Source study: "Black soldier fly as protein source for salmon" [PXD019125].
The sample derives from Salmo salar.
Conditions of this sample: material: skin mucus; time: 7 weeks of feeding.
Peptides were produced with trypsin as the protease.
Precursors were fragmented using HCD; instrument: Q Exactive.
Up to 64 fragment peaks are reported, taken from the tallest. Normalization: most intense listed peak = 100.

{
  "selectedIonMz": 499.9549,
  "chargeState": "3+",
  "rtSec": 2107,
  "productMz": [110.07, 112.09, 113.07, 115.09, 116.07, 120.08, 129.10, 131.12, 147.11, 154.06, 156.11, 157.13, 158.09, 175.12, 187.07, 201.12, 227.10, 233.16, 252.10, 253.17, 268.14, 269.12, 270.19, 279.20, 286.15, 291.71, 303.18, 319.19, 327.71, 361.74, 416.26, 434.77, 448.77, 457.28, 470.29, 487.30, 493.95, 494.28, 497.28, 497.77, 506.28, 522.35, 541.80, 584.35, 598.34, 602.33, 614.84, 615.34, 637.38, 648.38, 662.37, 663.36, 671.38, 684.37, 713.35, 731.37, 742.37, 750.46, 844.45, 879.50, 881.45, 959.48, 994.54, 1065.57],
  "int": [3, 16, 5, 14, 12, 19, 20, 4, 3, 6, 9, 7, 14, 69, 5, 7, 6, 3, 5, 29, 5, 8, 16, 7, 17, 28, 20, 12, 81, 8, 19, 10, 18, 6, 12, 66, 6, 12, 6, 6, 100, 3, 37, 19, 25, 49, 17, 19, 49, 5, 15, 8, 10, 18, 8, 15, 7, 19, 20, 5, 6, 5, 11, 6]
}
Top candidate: LRIRDLEDALQR 0.99
PTMs: none
Formula: C63H112N22O20
Calculated mass: 1496.8423 Da
Precursor mass error: +0.4 ppm
Share of listed intensity explained: 76%
Cleavages seen: 9 of 11
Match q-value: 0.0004
Residues the ladder does not order: L1-R2, I3-R4
Interpreted peaks:
immonium R-NH3	112.09
y1-NH3	158.09
y1	175.12
int. DA	187.07
b2-NH3	253.17
b2	270.19
y2-NH3	286.15
y2	303.18
b5-NH3++	319.19
b5++	327.71
y3	416.26
b7++	448.77
y4	487.30
precursor-H2O+++	493.95
precursor-NH3+++	494.28
b8-H2O++	497.28
b8-NH3++	497.77
b8++	506.28
b4-NH3	522.35
b9++	541.80
b10++	598.34
y5	602.33
y10++	614.84
y10++ isotope	615.34
b5-NH3	637.38
b11++	662.37
y11-NH3++	684.37
y6-H2O	713.35
y6	731.37
b6-NH3	750.46
y7	844.45
b7-NH3	879.50
y8	959.48
b8-NH3	994.54
b9-NH3	1065.57